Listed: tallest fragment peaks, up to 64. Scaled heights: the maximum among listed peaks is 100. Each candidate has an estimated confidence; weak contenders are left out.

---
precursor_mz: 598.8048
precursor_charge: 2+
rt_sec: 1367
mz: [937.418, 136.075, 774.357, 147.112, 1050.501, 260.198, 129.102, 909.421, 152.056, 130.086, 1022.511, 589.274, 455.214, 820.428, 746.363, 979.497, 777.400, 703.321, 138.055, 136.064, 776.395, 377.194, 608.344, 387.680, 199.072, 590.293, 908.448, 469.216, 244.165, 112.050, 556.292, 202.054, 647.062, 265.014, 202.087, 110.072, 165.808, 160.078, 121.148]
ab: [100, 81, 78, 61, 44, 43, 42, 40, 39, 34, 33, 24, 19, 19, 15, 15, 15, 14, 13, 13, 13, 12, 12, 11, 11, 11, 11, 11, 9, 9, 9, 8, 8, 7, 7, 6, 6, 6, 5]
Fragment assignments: 147.112 [y1+ +K], 260.198 [y2+ +L], 608.344 [y5+ +NAY], 820.428 [y7+ +PD], 377.194 [b3+ +YGR], 589.274 [b5+ +PD], 703.321 [b6+ +N], 774.357 [b7+ +A], 387.680 [b7++], 937.418 [b8+ +Y], 469.216 [b8++], 1050.501 [b9+ +L], 129.102 [y1-H2O+], 130.086 [y1-NH3+], 746.363 [a7+], 909.421 [a8+], 1022.511 [a9+], 590.293 [prec-NH3++], 136.075 [imm(Y)]
Proposed peptide: YGRPDNAYLK
Probability correct: 99%
Alternatives: nothing close
Molecular formula: C54H81N15O16
Monoisotopic mass: 1195.5986 Da
Precursor mass error: -2.9 ppm
Intensity explained: 75%
Precursor neutral mass: 1195.595 Da

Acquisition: The origin of the sample is Arabidopsis thaliana. Recorded for this sample: treatment: anti-FLAG immunoprecipitation. The peptides come from proteins digested with trypsin. For these measurements the instrument was Orbitrap Fusion Lumos and fragmentation was done by HCD.